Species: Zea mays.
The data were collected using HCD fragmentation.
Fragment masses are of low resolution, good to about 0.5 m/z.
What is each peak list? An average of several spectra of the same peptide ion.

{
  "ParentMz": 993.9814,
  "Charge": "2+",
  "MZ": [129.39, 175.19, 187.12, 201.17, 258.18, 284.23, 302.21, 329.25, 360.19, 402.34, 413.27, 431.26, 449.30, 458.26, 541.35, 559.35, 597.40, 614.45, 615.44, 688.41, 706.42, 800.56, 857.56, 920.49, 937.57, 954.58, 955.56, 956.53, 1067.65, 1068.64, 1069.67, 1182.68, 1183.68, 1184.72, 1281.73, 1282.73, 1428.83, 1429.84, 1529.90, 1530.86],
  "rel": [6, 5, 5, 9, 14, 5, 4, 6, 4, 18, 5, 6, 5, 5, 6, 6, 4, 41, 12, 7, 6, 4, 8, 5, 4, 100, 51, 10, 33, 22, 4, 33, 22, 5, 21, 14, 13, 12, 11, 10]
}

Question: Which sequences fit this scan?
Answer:
- AGEAETFVDLPGWPDNIR (99%)

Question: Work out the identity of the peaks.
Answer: y1 175.19, y3 402.34, y5 614.45, y6 800.56, y7 857.56, y8 954.58, y9 1067.65, y10 1182.68, y11 1281.73, y12 1428.83, y13 1529.90, b3 258.18, b4 329.25, b5 458.26, b6 559.35, b7 706.42, b9 920.49, y5-NH3 597.40, y8-NH3 937.57, b6-H2O 541.35, b7-H2O 688.41, y5 isotope 615.44, y8 isotope 955.56, y9 isotope 1068.64, y10 isotope 1183.68, y11 isotope 1282.73, y12 isotope 1429.84, y13 isotope 1530.86

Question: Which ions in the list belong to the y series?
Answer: y1, y3, y5, y6, y7, y8, y9, y10, y11, y12 and y13.